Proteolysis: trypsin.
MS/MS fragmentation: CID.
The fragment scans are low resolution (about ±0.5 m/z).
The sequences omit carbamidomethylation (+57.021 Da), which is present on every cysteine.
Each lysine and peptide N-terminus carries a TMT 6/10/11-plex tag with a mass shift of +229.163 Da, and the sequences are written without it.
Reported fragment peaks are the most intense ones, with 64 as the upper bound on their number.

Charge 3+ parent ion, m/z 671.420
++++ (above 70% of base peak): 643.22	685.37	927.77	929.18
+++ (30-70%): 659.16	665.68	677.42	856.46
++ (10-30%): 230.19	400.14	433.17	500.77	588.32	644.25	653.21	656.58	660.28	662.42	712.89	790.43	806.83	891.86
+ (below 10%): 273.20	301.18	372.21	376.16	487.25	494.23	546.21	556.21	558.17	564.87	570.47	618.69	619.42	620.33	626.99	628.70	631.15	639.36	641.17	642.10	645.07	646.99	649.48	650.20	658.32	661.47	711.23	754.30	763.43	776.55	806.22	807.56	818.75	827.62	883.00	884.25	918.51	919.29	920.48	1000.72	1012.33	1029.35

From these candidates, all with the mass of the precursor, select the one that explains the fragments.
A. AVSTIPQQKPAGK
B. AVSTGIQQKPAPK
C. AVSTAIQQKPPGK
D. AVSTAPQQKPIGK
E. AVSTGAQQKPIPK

AVSTAPQQKPIGK, candidate D. Matched fragment ions of the b and y series: 13 for A, 12 for B, 15 for C, 24 for D and 12 for E.

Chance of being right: 0.99
Assigned peaks: 685.37 is b9++, 643.22 is y4, 677.42 is y8++, 665.68 is p-H2O+++, 659.16 is b5, 856.46 is y12++, 806.83 is y11++, 644.25 is y4 isotope, 790.43 is b11++, 660.28 is b5 isotope, 500.77 is y5++, 588.32 is b4, 400.14 is b2, 712.89 is y9++, 433.17 is y2, 763.43 is y10++, 301.18 is b1, 564.87 is y6++, 487.25 is b3, 1000.72 is y5, 376.16 is y1, 884.25 is b7, 1012.33 is b8, 273.20 is a1, 372.21 is a2, 546.21 is y3